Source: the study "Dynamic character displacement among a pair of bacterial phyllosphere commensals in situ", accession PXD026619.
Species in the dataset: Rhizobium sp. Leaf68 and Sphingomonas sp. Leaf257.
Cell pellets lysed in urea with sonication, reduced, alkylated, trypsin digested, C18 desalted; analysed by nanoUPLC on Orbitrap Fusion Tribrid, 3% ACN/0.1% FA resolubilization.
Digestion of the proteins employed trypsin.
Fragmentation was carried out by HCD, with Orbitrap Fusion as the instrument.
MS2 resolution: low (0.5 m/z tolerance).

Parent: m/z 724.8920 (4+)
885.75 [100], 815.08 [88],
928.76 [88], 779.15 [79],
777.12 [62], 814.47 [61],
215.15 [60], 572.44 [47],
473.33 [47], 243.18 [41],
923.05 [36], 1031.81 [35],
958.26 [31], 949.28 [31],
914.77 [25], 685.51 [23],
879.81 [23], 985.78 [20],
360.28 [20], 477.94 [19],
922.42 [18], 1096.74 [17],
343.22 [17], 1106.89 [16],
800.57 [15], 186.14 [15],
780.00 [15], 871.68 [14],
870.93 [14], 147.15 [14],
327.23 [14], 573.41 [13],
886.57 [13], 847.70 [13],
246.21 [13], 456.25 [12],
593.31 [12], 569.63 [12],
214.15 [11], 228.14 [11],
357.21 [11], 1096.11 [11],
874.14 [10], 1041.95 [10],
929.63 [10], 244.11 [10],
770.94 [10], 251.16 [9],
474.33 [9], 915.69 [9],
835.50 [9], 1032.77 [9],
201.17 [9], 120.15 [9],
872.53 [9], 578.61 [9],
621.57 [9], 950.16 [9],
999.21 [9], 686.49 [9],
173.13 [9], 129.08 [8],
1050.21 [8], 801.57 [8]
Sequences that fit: {"IENVLHEFSSLAGVREDVTDIVLNVK": "99%"}
Theoretical neutral mass: 2895.5342 Da
Mass error: +1.6 ppm
Matched intensity: 65%
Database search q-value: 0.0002
Labelled peaks:
120.15  Imm-F
147.15  y1
215.15  a2
243.18  b2
246.21  y2
343.22  y3-NH3 or y6++
357.21  b3
360.28  y3
456.25  b4
473.33  y4
474.33  y4 iso1
572.44  y5
573.41  y5 iso1
685.51  y6
686.49  y6 iso1
777.12  y21+++
779.15  y14++
800.57  y7
801.57  y7 iso1
814.47  y15++
835.50  b7
870.93  y16++
885.75  y24+++
914.77  y17++
928.76  y25+++
949.28  b17++
958.26  y18++
1031.81  y19++
1096.11  y20++
1106.89  b20++